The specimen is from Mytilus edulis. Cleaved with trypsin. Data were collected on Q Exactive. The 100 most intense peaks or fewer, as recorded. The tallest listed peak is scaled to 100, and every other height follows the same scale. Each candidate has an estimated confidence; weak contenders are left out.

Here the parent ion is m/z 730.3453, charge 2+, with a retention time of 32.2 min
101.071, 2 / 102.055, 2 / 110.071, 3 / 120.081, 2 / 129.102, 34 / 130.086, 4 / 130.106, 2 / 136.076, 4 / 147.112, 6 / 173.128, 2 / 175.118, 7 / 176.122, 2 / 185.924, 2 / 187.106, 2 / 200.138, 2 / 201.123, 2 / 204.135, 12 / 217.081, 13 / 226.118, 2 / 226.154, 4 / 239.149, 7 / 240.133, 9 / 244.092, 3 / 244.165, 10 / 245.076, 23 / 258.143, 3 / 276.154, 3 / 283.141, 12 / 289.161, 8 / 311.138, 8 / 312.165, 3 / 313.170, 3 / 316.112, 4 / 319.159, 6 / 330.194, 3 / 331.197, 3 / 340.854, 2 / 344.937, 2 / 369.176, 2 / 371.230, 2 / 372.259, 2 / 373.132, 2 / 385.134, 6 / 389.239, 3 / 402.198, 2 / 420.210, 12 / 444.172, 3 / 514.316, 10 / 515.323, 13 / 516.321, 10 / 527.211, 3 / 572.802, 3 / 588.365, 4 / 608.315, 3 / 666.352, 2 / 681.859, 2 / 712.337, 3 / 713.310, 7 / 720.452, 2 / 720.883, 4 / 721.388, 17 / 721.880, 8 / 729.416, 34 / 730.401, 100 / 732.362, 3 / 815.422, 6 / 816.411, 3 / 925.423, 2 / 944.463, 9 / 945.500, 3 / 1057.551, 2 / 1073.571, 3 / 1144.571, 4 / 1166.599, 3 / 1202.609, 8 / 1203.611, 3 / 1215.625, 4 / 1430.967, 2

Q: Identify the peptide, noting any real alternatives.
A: {"DEASLENEEAKPK": "90%"}

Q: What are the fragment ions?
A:
- 147.112: y1+
- 244.165: y2+
- 372.259: y3+
- 815.422: y7+
- 944.463: y8+
- 1057.551: y9+
- 1144.571: y10+
- 1215.625: y11+
- 608.315: y11++
- 245.076: b2+
- 316.112: b3+
- 129.102: y1-H2O+
- 130.086: y1-NH3+
- 226.154: y2-H2O+
- 385.134: b4-H2O+
- 217.081: a2+
- 373.132: internal-ENE
- 444.172: internal-NEEA
- 102.055: immonium E
- 130.106: y1-H2O+ iso1

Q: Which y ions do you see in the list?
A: y1, y2, y3, y7, y8, y9, y10 and y11.

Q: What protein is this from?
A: Uncharacterized protein (MEDL_24099, A0A8S3RLA1), residues 589 to 601; number of other genes with the same peptide: 1.